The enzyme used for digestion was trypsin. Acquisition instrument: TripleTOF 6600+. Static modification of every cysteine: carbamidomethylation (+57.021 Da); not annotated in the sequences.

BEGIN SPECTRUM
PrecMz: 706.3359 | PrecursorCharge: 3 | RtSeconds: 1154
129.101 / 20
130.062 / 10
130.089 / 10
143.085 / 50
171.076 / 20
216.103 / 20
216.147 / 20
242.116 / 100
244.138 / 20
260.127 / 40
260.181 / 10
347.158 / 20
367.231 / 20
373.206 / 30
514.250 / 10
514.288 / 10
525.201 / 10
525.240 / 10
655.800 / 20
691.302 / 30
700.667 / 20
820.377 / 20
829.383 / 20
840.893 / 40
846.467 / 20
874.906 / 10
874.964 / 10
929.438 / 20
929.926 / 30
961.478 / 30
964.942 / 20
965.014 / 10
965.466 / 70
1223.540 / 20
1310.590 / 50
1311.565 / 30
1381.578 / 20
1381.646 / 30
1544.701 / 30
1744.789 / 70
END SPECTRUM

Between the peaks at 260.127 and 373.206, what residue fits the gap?
gap=113.079; residue=leucine or isoleucine (L/I); residue mass=113.084

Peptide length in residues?
Peptide length = 19 residues.

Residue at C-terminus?
Lysine (K)

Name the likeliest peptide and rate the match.
1) STAISLYASM[Oxidation]DDDDVKEIK (confidence 99%)

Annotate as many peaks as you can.
242.12 b3-H2O, 1744.79 y15, 1310.59 y11, 260.13 b3, 373.21 b4, 691.30 y12++, 961.48 y8, 1544.70 y13, 129.10 y1-H2O, 171.08 b2-H2O, 655.80 y11++, 700.67 precursor-NH3+++, 820.38 y14-H2O++, 829.38 y14++, 846.47 y7, 929.44 y16++, 964.94 y17++, 1223.54 y10

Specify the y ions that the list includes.
y7, y8, y10, y11, y12, y13, y14, y15, y16 and y17.